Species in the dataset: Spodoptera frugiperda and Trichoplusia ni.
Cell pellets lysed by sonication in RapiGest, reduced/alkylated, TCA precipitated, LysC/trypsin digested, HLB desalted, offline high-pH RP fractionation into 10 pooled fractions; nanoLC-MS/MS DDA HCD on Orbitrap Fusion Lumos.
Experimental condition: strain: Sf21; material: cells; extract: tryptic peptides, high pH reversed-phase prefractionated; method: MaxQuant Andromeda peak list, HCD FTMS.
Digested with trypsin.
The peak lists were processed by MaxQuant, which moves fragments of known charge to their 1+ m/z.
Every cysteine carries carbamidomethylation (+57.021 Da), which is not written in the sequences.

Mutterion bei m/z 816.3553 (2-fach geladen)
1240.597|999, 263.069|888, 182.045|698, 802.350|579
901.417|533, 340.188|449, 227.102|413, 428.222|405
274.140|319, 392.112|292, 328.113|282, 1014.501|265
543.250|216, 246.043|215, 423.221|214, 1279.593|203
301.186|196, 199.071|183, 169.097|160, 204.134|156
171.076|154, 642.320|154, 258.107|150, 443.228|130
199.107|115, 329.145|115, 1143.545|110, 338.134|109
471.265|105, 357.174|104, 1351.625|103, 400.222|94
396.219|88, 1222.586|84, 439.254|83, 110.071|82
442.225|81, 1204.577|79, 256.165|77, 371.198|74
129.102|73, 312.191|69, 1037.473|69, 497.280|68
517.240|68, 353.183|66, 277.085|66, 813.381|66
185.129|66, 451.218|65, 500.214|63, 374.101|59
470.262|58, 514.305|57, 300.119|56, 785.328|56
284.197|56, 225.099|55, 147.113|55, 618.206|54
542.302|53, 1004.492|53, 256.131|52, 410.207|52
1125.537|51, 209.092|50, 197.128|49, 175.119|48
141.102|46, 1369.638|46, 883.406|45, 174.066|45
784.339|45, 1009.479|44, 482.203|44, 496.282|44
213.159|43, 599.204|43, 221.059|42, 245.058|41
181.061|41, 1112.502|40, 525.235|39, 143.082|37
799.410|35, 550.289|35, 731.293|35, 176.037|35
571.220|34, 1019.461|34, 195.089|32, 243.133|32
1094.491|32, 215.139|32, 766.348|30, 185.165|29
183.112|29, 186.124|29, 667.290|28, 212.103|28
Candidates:
1. DM(ox)EPEIVCVDSHGK (confident, 99%)
Mods: oxidation on M2
Formula: C66H106N18O26S2
Calculated mass: 1630.6967 Da
Precursor mass error: -0.4 ppm
Share of listed intensity explained: 59%
Bond coverage: 11 of 13
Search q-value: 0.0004
Order not shown by the fragments: D1-M2, S11-H12
Peak assignments:
| m/z | ion |
|---|---|
| 110.07 | imm. H |
| 129.10 | y_1-18 |
| 147.11 | y_1 |
| 185.17 | int. IV-28 |
| 186.12 | y_2-18 |
| 195.09 | int. HG |
| 199.07 | b_2-64 |
| 199.11 | int. EP-28 |
| 204.13 | y_2 |
| 209.09 | int. EP-18 |
| 213.16 | int. IV |
| 215.14 | int. EI-28 |
| 225.10 | int. SH |
| 227.10 | int. EP |
| 243.13 | int. EI |
| 245.06 | b_2-18 |
| 263.07 | b_2 |
| 277.09 | int. M(ox)E |
| 328.11 | b_3-64 |
| 340.19 | int. PEI |
| 374.10 | b_3-18 |
| 392.11 | b_3 |
| 428.22 | y_4 |
| 439.25 | int. PEIV |
| 451.22 | y_8^2 |
| 543.25 | y_5 |
| 618.21 | b_5 |
| 642.32 | y_6 |
| 667.29 | b_6-64 |
| 731.29 | b_6 |
| 784.34 | y_7-18 |
| 785.33 | y_7-17 |
| 802.35 | y_7 |
| 883.41 | y_8-18 |
| 901.42 | y_8 |
| 1014.50 | y_9 |
| 1125.54 | y_10-18 |
| 1143.55 | y_10 |
| 1222.59 | y_11-18 |
| 1240.60 | y_11 |
| 1351.63 | y_12-18 |
| 1369.64 | y_12 |